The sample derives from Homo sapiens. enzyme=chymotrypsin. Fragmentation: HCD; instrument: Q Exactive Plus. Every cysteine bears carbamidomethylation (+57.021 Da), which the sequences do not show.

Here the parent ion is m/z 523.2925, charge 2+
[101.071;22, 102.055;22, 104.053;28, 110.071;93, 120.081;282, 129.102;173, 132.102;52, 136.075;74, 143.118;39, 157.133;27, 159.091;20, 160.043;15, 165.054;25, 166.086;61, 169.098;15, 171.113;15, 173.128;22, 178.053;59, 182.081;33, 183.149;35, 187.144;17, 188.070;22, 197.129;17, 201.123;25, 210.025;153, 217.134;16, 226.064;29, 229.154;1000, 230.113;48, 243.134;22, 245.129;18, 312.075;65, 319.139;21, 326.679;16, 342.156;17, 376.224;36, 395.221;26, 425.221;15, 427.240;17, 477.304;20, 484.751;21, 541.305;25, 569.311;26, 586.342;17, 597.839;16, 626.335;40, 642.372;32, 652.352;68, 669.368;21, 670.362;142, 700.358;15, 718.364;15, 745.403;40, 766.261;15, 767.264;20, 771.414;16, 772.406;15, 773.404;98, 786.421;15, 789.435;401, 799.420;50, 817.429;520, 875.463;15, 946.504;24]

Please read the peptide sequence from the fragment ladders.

Precursor m/z 523.2925 at 2+ works out to 1044.570 Da neutral mass.

y ladder (C-terminus first), start = water + proton (19.018):
y1 132.102: +113.084 = L/I
y2 229.154: +97.052 = P
y3 376.224: +147.070 = F
y? 946.504: +570.280 = an unassigned stretch
The gap from the last y ion to the whole peptide (MH+) is 99.07, which corresponds to V

Beginning at a proton (1.007), read the b ions from the N-terminus:
b? 427.240: +426.233 = an unassigned stretch
b? 569.311: +142.071 = a gap consistent with A + A
b? 670.362: +101.051 = T
b? 817.429: +147.067 = F
Step from the last b ion to MH+ less water: 210.14 = a gap, perhaps L/I + P

Between the cleavages of b 427.240 and y 946.504, by the precursor mass: 327.16 = an unassigned stretch

Reading, N- to C-terminus: V[gap 327.16][gap 142.071]TFPL (unresolved stretches are given as masses). I and L are not distinguished.

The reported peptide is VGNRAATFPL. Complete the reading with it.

327.16 = GNR (calculated 327.166)
142.071 = AA (calculated 142.074)
Peptide mass: 1044.572 Da (calculated).

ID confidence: very high, 99%
Identified fragments: 132.102 = y1, 229.154 = y2, 376.224 = y3, 946.504 = y9, 427.240 = b4, 569.311 = b6, 670.362 = b7, 817.429 = b8, 652.352 = b7-H2O, 326.679 = b7-H2O++, 799.420 = b8-H2O, 129.102 = a2, 789.435 = a8, 217.134 = internal FP-CO, 245.129 = internal FP, 120.081 = imm F